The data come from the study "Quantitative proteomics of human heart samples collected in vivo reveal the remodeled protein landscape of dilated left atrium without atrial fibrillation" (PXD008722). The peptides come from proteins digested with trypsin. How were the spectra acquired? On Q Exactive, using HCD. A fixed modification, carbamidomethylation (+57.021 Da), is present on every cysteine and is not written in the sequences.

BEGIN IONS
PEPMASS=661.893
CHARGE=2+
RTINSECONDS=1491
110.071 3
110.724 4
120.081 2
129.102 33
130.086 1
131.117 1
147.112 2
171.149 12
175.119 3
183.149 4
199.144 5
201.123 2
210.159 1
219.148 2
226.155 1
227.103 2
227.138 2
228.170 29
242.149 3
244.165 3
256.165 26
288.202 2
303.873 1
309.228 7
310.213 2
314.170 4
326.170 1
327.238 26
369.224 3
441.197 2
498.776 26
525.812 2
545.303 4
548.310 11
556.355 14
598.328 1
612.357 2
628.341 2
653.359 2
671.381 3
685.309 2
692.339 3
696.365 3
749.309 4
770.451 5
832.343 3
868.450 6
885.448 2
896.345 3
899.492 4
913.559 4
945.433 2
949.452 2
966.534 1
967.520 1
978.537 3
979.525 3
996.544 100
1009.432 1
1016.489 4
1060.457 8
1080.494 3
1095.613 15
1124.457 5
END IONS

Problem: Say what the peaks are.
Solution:
147.112,y1+ +K
244.165,y2+ +P
556.355,y5+ +VRG
671.381,y6+ +D
770.451,y7+ +V
899.492,y8+ +E
996.544,y9+ +P
498.776,y9++
1095.613,y10+ +V
548.310,y10++
612.357,y11++ +K
228.170,b2+ +VK
327.238,b3+ +V
129.102,y1-H2O+
130.086,y1-NH3+
226.155,y2-H2O+
227.138,y2-NH3+
978.537,y9-H2O+
979.525,y9-NH3+
210.159,b2-H2O+
309.228,b3-H2O+
310.213,b3-NH3+
227.103,int(PE)
314.170,int(VDV)
326.170,int(VPE)
441.197,int(PEVD)
696.365,int(PEVDVR)

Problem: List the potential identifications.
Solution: VKVPEVDVRGPK
Estimated probability: 99%